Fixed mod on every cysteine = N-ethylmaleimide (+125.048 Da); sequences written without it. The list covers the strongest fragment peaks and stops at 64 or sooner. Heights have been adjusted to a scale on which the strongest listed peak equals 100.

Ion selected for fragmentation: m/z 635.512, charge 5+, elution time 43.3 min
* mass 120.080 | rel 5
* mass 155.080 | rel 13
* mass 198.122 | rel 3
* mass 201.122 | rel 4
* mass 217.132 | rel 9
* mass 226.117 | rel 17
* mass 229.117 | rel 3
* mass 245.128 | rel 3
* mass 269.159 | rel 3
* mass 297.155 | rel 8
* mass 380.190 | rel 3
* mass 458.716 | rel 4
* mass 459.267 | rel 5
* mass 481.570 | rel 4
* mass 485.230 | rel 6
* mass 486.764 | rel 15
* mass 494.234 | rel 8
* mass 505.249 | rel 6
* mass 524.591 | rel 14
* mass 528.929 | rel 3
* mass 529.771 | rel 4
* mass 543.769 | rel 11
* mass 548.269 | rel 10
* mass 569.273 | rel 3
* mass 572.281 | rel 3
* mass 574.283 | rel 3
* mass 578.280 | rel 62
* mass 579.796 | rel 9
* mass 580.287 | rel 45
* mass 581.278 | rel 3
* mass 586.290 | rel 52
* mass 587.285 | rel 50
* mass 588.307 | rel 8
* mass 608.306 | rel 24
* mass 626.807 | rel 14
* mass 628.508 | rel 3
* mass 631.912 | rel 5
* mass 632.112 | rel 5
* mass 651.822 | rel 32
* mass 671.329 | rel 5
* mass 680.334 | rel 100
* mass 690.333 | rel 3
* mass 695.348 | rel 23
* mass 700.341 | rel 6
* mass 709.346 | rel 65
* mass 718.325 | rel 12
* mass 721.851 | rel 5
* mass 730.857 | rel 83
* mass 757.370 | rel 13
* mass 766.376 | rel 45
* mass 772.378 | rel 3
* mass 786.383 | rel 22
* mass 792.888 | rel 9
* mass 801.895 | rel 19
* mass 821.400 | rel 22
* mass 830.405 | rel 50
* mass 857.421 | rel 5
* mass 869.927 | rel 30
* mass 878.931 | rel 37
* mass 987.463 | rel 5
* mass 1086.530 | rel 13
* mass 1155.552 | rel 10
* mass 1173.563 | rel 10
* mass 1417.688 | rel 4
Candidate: VETHNHPTAVSPFPGAATGSGGEIRDEGAVGR
Confidence in the match: 99%
Chemical formula: C134H209N43O47 | Calculated monoisotopic mass: 3172.5286 Da | Matched intensity: 90% | Bonds covered: 19 of 31 | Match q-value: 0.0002 | Residues the ladder does not order: V1-E2, T3-H6, P7-T8, P12-F13, G22-E23, R25-D26, G28-R32
Identified fragments:
459.27 → y5
588.31 → y6
486.76 → y9^2
579.80 → y11^2
608.31 → y12^2
651.82 → y13^2
680.33 → y14^2
730.86 → y15^2
766.38 → y16^2
801.90 → y17^2
830.41 → y18^2
878.93 → y19^2
586.29 → y19^3
229.12 → b2
718.33 → b6
458.72 → b8^2
987.46 → b9
494.23 → b9^2
1086.53 → b10
543.77 → b10^2
1173.56 → b11
587.29 → b11^2
1417.69 → b13
709.35 → b13^2
786.38 → b15^2
524.59 → b15^3
548.27 → b16^3
857.42 → b17^2
772.38 → b24^3
671.33 → y14-18^2
721.85 → y15-18^2
757.37 → y16-18^2
792.89 → y17-18^2
821.40 → y18-18^2
869.93 → y19-18^2
485.23 → b9-18^2
1155.55 → b11-18
578.28 → b11-18^2
626.81 → b12-18^2
700.34 → b13-18^2
201.12 → a2
690.33 → a6
631.91 → prec-18^5
632.11 → prec-17^5
155.08 → internal PG
217.13 → internal PF-28
226.12 → internal PGA
245.13 → internal PF
297.16 → internal PGAA
120.08 → imm. F

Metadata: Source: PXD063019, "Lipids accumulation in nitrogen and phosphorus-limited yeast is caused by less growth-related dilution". Organisms in this study: Yarrowia lipolytica and Rhodotorula toruloides. Sample conditions: strain: IFO0880; material: cells; method: label-free data-dependent acquisition, Orbitrap Fusion Lumos. Protease: trypsin. Peptides were fragmented with HCD.